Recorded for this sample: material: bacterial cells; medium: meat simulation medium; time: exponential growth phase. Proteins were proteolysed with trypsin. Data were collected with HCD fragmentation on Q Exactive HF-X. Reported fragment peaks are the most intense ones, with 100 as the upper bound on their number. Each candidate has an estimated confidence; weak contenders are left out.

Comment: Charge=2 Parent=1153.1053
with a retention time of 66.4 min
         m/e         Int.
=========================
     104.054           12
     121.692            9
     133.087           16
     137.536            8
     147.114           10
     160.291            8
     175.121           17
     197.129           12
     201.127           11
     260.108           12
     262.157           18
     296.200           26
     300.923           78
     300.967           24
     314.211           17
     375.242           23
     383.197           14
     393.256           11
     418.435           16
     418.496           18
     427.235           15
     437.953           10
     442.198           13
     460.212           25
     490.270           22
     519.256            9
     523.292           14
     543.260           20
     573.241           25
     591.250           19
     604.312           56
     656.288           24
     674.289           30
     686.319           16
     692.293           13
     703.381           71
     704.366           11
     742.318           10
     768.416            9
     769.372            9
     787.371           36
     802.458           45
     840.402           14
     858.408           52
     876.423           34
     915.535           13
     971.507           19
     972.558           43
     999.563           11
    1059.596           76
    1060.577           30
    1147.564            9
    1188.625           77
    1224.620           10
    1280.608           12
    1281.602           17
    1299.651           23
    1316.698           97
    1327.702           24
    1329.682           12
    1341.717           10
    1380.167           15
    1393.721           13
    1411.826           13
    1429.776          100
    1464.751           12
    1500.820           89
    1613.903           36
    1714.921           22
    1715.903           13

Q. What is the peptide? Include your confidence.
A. TATDAMTLALQESGLVVNDLSR
Estimated probability: 0.99

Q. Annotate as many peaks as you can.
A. M immonium (104.05), y1 (175.12), int LS (201.13), y2 (262.16), y3 (375.24), b5-H2O (442.20), b5 (460.21), y4 (490.27), b6-H2O (573.24), b6 (591.25), y5 (604.31), b7-H2O (674.29), b7 (692.29), y6 (703.38), b8-H2O (787.37), y7 (802.46), b9-H2O (858.41), b9 (876.42), y8 (915.54), b10-H2O (971.51), y9 (972.56), y10 (1059.60), y11 (1188.63), y12 (1316.70), y13 (1429.78), y14 (1500.82), y15 (1613.90)